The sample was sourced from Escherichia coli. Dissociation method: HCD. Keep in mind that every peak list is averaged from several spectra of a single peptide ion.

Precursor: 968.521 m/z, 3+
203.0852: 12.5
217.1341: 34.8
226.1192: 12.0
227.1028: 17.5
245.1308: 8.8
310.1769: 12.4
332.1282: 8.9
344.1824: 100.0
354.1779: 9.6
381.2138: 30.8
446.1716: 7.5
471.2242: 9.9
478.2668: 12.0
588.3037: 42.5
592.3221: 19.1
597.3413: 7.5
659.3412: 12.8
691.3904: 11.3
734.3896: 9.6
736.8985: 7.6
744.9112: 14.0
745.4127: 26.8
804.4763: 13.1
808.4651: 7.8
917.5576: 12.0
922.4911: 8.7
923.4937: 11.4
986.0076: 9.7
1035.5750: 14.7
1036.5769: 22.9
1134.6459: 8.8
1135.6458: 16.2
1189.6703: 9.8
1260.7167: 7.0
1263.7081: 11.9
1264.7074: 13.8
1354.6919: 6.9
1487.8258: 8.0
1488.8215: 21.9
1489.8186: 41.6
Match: IIGSGVGGITETDAT(+15.99)LAAASNAILVGFNVR - possible, 60%
Fragment matches: 592.32 [y5]; 804.48 [y7]; 917.56 [y8]; 691.39 [y6]; 1189.67 [y11]; 1260.72 [y12]